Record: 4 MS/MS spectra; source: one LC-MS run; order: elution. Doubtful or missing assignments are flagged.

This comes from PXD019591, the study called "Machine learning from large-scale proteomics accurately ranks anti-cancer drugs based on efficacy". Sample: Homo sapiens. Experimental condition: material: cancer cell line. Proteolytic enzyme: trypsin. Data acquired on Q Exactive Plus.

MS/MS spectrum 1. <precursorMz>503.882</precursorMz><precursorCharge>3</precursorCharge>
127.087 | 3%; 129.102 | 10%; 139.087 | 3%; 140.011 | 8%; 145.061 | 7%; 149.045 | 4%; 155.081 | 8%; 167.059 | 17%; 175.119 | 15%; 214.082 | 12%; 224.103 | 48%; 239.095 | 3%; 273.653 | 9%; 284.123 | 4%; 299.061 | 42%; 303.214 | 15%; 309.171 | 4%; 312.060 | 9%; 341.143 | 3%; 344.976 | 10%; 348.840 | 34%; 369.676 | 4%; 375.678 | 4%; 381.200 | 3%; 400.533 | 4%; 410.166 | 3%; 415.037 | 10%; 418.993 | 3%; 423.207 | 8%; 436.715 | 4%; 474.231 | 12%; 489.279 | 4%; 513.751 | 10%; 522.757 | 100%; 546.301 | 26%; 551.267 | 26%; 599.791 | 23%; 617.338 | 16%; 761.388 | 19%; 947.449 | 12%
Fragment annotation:
175.12: y1
303.21: y2
489.28: y4
546.30: y5
273.65: y5^2
617.34: y6
309.17: y6^2
761.39: y8
381.20: y8^2
947.45: y10
474.23: y10^2
522.76: y11^2
551.27: y12^2
599.79: y13^2
145.06: b2
312.06: b3
436.72: y9-H2O^2
513.75: y11-H2O^2
214.08: b3-H3PO4
127.09: PG-CO internal
155.08: PG internal
284.12: PGE internal
341.14: GPGE internal
Match: SGS[+79.9663]PGPGEGSAGGEKR (very likely, 95%)
Mods: phosphorylation on S3
Molecular formula: C56H93N20O27P
Source protein: Transcription intermediary factor 1-beta (TRIM28, Q13263)
Observed mass: 1508.624 Da

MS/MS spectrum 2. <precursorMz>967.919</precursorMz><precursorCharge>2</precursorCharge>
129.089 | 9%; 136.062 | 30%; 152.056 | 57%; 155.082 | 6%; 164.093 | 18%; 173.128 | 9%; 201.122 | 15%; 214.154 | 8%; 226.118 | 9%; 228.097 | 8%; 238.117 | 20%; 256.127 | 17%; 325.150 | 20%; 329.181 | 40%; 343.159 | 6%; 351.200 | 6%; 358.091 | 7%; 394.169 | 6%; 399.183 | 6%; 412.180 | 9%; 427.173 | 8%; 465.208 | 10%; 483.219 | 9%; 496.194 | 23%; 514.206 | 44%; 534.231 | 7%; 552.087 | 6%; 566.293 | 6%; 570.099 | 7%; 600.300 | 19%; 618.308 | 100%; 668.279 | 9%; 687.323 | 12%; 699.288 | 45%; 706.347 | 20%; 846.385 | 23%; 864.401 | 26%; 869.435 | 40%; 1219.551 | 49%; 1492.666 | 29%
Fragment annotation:
618.31: y7
427.17: b4
514.21: b5
668.28: b7
864.40: b9
600.30: y7-H2O
687.32: y8-H3PO4
496.19: b5-H2O
846.39: b9-H2O
1219.55: b13-H3PO4
399.18: a4
155.08: PG internal
238.12: PGT-H2O internal
256.13: PGT internal
343.16: PGTS internal
351.20: PGPV internal
566.29: PGPVSQ internal
Match: SMAHSPGPVSQAS[+79.9663]PGTSSAV (likely, 70%); alternatively SMAHSPGPVS[+79.9663]QASPGTSSAV (long shot, 15%)
The fragments leave the site open.
Source protein: [F-actin]-monooxygenase MICAL1 (MICAL1, Q8TDZ2)
Observed mass: 1933.823 Da

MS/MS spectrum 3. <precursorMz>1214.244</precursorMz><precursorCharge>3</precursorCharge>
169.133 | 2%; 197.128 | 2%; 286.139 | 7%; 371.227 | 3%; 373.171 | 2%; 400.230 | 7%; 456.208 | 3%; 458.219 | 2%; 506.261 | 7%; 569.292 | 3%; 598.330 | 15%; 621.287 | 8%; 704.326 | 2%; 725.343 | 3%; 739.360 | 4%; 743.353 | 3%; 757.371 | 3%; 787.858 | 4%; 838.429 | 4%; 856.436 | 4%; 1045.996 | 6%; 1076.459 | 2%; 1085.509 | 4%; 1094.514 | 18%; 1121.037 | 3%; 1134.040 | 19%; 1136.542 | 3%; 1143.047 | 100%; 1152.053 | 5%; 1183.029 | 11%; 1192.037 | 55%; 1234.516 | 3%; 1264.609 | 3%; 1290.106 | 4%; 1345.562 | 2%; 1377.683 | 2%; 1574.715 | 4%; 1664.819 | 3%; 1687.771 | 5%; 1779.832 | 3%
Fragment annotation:
400.23: y3
598.33: y5
1076.46: y9
1234.52: y11
1192.04: y21^2
1290.11: y23^2
286.14: b3
1136.54: y11-H3PO4
1264.61: y12-H3PO4
1345.56: y12-NH3
1377.68: y13-H3PO4
1664.82: y15-H3PO4
1779.83: y16-H3PO4
1046.00: y19-H3PO4^2
1094.51: y20-H3PO4^2
1143.05: y21-H3PO4^2
1183.03: y21-H2O^2
569.29: b6-H2O
757.37: b8-H2O
856.44: b9-H2O
169.13: PV-CO internal
197.13: PV internal
373.17: GDIS internal
506.26: PPPVD internal
621.29: PPPVDD internal
Match: IGDISTSTVSTPVPPPVDDTWLQSASSHS[+79.9663]PTPQR (toss-up, 55%); alternatively IGDISTSTVSTPVPPPVDDTWLQSASS[+79.9663]HSPTPQR (long shot, 15%); alternatively IGDISTSTVSTPVPPPVDDTWLQSAS[+79.9663]SHSPTPQR (long shot, 15%)
The fragments leave the site open.
Source protein: Dynamin-2 (DNM2, P50570)
Observed mass: 3639.710 Da

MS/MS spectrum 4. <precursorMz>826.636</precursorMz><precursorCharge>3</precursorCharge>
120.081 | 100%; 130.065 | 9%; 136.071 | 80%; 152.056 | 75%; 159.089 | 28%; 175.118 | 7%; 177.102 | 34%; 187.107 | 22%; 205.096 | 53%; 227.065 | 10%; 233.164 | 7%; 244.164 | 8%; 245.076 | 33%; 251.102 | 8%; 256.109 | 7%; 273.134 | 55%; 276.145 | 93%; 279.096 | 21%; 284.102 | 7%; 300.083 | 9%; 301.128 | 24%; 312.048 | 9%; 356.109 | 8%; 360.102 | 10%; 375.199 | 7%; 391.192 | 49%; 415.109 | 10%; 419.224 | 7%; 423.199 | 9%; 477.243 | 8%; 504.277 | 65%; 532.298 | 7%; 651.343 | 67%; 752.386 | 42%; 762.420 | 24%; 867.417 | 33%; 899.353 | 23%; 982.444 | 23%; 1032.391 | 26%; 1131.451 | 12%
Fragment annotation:
391.19: y3
504.28: y4
651.34: y5
752.39: y6
867.42: y7
982.44: y8
301.13: b2
284.10: b2-NH3
273.13: a2
227.07: ED-H2O internal
245.08: ED internal
251.10: YD-CO internal
279.10: YD internal
360.10: DED internal
120.08: immonium F
159.09: immonium W
Match: NWEDEDFYDS[+79.9663]DDDTFLDRT (likely, 65%); alternatively NWEDEDFY[+79.9663]DSDDDTFLDRT (long shot, 25%)
The fragments leave the site open.
Source protein: Kanadaptin (SLC4A1AP, Q9BWU0)
Observed mass: 2476.886 Da